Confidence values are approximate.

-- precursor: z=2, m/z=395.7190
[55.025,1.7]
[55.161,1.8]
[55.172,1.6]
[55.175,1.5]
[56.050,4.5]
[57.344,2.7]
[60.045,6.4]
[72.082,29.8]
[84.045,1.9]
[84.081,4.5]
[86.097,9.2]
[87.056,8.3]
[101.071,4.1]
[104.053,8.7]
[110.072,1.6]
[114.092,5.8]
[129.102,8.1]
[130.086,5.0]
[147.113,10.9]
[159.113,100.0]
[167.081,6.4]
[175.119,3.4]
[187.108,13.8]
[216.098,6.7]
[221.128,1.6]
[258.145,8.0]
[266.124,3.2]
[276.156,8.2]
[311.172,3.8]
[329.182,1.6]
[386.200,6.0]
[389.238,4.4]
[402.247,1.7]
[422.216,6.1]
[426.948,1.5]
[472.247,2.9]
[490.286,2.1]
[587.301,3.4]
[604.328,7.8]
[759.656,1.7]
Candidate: SVNTLEK
Posterior probability: 99%
Calculated mass: 789.4232 Da
Error: +0.3 ppm
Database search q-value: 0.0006
Source protein: Paramyosin, long form (Prm, P35415)
Position in protein: 374-380
Organism: Drosophila melanogaster
Neutral mass: 789.423 Da
Explained peaks:
[55.025,1.7] [none]
[55.161,1.8] [none]
[55.172,1.6] [none]
[55.175,1.5] [none]
[56.050,4.5] [none]
[57.344,2.7] [none]
[60.045,6.4] [a1]
[72.082,29.8] [imm(V)]
[84.045,1.9] [imm(E-18)]
[84.081,4.5] [imm(K-17)]
[86.097,9.2] [imm(L/I)]
[87.056,8.3] [imm(N)]
[101.071,4.1] [none]
[104.053,8.7] [none]
[110.072,1.6] [none]
[114.092,5.8] [none]
[129.102,8.1] [y1-18]
[130.086,5.0] [y1-17]
[147.113,10.9] [y1]
[159.113,100.0] [a2]
[167.081,6.4] [none]
[175.119,3.4] [none]
[187.108,13.8] [b2]
[216.098,6.7] [int(NT)]
[221.128,1.6] [none]
[258.145,8.0] [y2-18]
[266.124,3.2] [none]
[276.156,8.2] [y2]
[311.172,3.8] [int(NTL-18)]
[329.182,1.6] [int(NTL)]
[386.200,6.0] [none]
[389.238,4.4] [y3]
[402.247,1.7] [none]
[422.216,6.1] [none]
[426.948,1.5] [none]
[472.247,2.9] [none]
[490.286,2.1] [y4]
[587.301,3.4] [y5-17]
[604.328,7.8] [y5]
[759.656,1.7] [none]

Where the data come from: Material from Drosophila melanogaster was analysed. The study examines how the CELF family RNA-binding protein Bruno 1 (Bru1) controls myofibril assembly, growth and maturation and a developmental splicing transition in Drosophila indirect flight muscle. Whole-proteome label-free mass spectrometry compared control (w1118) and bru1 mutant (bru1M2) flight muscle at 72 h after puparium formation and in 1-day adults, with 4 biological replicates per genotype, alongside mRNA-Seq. The digest was prepared with trypsin. Instrument: Q Exactive HF, HCD.